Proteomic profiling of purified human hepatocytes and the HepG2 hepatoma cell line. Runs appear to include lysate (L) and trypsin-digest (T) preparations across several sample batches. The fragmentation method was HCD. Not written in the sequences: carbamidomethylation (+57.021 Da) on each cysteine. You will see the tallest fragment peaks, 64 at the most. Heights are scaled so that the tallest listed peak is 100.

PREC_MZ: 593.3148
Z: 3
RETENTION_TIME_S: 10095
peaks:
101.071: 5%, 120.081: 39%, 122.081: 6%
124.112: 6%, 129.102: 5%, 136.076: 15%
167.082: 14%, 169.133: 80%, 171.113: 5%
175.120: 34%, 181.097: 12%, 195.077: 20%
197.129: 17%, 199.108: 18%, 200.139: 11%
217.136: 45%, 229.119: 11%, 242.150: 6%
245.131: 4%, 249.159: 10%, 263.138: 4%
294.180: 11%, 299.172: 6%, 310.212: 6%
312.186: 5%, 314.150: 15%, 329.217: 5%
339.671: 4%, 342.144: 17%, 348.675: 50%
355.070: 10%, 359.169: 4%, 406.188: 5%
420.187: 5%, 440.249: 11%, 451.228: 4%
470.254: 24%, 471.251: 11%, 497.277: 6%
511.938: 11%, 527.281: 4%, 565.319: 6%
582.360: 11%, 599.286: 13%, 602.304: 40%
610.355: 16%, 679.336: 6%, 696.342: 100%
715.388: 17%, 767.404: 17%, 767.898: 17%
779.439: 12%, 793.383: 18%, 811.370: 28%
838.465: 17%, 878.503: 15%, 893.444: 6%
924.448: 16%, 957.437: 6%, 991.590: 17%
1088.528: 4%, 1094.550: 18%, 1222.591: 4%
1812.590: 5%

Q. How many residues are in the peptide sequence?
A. 16 amino acid residues.

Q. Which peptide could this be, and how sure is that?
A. {"LMPTLQGLLDPESAHR": "99%"}

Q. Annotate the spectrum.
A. 101.071 (imm. Q), 175.120 (y_1+), 217.136 (a_2+), 245.131 (b_2+), 299.172 (internal LQG), 339.671 (y_6-H2O++), 348.675 (y_6++), 406.188 (y_7++), 440.249 (internal PTLQ), 470.254 (y_4+), 511.938 (y_14+++), 599.286 (y_5+), 610.355 (internal PTLQGL), 696.342 (y_6+), 767.404 (y_14++), 811.370 (y_7+), 924.448 (y_8+), 1094.550 (y_10+)